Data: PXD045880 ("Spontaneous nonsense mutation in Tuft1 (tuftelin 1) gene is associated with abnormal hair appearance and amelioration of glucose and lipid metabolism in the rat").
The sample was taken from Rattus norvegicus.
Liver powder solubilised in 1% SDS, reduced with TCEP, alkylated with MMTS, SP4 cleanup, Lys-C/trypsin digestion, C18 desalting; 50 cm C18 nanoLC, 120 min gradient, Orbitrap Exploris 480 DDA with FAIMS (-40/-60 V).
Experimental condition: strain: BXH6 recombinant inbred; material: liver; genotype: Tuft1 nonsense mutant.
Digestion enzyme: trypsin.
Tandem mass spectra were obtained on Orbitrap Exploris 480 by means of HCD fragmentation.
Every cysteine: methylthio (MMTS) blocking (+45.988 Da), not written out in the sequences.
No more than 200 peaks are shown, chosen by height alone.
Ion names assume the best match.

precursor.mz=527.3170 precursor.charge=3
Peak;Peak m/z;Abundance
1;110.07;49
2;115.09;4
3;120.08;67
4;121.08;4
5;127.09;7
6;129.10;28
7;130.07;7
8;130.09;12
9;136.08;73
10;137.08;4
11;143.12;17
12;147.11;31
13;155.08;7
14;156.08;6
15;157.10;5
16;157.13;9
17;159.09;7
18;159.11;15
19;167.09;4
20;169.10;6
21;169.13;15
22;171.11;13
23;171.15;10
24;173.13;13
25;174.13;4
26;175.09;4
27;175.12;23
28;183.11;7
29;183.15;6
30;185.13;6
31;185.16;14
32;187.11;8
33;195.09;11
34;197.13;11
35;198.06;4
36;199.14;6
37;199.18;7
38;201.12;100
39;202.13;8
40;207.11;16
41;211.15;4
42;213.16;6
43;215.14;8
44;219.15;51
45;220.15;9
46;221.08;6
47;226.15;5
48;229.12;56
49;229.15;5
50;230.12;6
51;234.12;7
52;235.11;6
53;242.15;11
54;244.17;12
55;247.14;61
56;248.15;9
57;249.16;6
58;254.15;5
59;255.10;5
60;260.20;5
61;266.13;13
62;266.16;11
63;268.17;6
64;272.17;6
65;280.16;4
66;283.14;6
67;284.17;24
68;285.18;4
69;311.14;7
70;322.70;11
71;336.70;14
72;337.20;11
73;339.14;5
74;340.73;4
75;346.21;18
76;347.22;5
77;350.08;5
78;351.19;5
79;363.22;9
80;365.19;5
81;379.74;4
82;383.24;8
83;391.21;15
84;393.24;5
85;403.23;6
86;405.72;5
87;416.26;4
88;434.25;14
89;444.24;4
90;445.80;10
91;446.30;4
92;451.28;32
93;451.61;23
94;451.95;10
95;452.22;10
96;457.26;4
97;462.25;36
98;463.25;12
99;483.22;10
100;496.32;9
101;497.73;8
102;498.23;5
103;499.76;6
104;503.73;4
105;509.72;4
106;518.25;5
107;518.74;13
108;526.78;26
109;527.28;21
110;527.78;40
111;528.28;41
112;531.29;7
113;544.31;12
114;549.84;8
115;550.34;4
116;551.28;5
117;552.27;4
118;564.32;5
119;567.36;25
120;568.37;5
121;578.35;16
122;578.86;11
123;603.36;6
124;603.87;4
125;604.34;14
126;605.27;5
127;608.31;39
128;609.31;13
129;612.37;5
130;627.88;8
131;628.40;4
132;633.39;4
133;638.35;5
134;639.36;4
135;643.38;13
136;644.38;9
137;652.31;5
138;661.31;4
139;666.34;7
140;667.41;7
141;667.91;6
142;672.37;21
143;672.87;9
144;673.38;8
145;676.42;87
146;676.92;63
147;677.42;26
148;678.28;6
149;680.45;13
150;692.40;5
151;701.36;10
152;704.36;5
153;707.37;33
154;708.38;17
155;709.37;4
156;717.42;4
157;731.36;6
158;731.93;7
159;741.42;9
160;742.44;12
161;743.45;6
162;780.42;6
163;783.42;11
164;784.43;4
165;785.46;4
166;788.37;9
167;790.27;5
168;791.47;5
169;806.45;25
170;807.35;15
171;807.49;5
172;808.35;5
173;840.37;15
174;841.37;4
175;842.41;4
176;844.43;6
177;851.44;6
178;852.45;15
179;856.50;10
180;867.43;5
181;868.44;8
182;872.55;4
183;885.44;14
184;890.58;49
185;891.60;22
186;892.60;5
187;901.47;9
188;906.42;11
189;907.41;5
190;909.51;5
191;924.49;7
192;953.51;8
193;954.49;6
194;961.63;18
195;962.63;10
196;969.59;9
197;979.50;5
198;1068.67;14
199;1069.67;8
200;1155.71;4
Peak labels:
y(1) +K 147.11
y(2) +H 284.17
y(3) +V 383.24
y(4) +L 496.32
y(5) +A 567.36
y(6) +L 680.45
y(6)(2+) 340.73
y(8) +PL 890.58
y(8)(2+) 445.80
y(9) +A 961.63
y(10)(2+) +H 549.84
y(11) +G 1155.71
y(11)(2+) 578.35
y(12)(2+) +V 627.88
y(13)(2+) +P 676.42
y(13)(3+) 451.28
b(2) +VE 229.12
b(14)(2+) 717.42
y(1)-H2O 129.10
y(1)-NH3 130.09
y(2)-H2O 266.16
y(14)-H2O(2+) 731.93
a(2) 201.12
int(PVG) 254.15
int(GHA) 266.13
int(PVGH) 391.21
int(PVGHA) 462.25
imm(H) 110.07
a(2)+i 202.13
b(2)+i 230.12
y(2)+i 285.18
y(8)(2+)+i 446.30
y(13)(3+)+i 451.61
y(13)(3+)+2i 451.95
int(PVGHA)+i 463.25
y(10)(2+)+i 550.34
y(11)(2+)+i 578.86
y(13)(2+)+i 676.92
y(13)(2+)+2i 677.42
y(9)+i 962.63
Leading candidate: VEPVGHAPLLALVHK
How sure: confident
Other candidates: n/a
PTMs: none
Formula: C74H122N20O18
Calculated monoisotopic mass: 1578.9246 Da
Explained intensity: 35%
Protein's organism: Rattus norvegicus
Neutral mass: 1578.929 Da